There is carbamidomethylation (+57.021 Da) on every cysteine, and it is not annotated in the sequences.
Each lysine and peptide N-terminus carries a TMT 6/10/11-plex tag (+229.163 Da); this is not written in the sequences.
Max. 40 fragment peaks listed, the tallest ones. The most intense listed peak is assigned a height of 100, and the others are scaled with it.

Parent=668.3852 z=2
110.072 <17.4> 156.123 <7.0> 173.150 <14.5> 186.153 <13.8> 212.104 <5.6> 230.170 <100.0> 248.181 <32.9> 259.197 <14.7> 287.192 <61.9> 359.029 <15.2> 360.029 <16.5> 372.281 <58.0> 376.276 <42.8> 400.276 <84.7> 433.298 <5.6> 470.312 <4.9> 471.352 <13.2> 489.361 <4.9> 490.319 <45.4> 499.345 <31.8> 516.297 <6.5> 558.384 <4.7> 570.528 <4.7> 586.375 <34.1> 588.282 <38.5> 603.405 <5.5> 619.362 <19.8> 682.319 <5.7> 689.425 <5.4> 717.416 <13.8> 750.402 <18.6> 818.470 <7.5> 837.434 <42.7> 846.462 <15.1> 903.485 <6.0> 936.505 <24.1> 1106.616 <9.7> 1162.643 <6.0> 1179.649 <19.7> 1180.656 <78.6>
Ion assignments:
m/z 230.170: whole tag
m/z 259.197: a1+
m/z 287.192: b1+
m/z 372.281: a2+
m/z 376.276: y1+
m/z 400.276: b2+
m/z 433.298: y2+
m/z 471.352: a3+
m/z 490.319: y3+
m/z 499.345: b3+
m/z 516.297: y8-H2O++
m/z 558.384: a4+
m/z 586.375: b4+
m/z 619.362: y4+
m/z 689.425: a5+
m/z 717.416: b5+
m/z 750.402: y5+
m/z 818.470: a6+
m/z 837.434: y6+
m/z 846.462: b6+
m/z 903.485: b7+
m/z 936.505: y7+
Sequence: GIVSMEGGK, 0.99
Mods: only the fixed ones
Mass error: -5.6 ppm
Bond coverage: 8 of 8
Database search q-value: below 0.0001
From protein: Gastrotropin (fabp6, Q6IMW5)
Position in protein: 82-90
Order not fixed by the main ion series: none

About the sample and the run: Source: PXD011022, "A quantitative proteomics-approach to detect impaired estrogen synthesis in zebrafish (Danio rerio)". Source species: Danio rerio. The sample: material: testis; time: 21 days exposure. Cleaved with trypsin. Instrument: Q Exactive.